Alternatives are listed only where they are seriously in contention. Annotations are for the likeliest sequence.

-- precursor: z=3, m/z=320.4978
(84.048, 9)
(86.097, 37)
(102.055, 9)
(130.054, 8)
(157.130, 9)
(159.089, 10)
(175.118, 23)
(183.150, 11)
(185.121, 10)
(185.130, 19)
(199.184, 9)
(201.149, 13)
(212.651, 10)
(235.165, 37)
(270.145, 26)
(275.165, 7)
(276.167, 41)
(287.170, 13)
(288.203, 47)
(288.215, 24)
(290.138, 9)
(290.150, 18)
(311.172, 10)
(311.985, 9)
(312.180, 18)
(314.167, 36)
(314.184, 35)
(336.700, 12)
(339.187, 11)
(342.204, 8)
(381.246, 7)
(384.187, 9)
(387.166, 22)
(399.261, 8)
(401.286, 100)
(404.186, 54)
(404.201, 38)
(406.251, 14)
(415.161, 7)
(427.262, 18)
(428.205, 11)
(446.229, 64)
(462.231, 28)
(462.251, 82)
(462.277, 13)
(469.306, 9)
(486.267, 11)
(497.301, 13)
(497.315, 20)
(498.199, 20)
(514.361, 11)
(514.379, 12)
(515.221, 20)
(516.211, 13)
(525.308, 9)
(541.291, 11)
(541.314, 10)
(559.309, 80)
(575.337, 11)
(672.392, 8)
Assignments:
  175.118 y1
  290.150 y2
  404.186 y3
  185.130 b2
  314.167 b3
  427.262 b4
  387.166 y3-NH3
  515.221 y4-H2O
  516.211 y4-NH3
  157.130 a2
  399.261 a4
  86.097 L/I immonium
  102.055 E immonium
Interpretation: ALELENDR
Conf.: near certain
Elemental formula: C39H66N12O16
Explained intensity: 23%
Bonds covered: 6 of 7
Protein: Lamin-B2 (LMNB2, Q03252)
Residues: 66-73
Residues whose order the peaks leave open: A1-L2

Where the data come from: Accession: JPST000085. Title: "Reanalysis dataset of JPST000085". Sample: Homo sapiens. Recorded for this sample: strain: 585A1 induced pluripotent stem cell line; material: cells. Protease for the digest: trypsin. The mass spectrometer used for acquisition was TripleTOF 5600.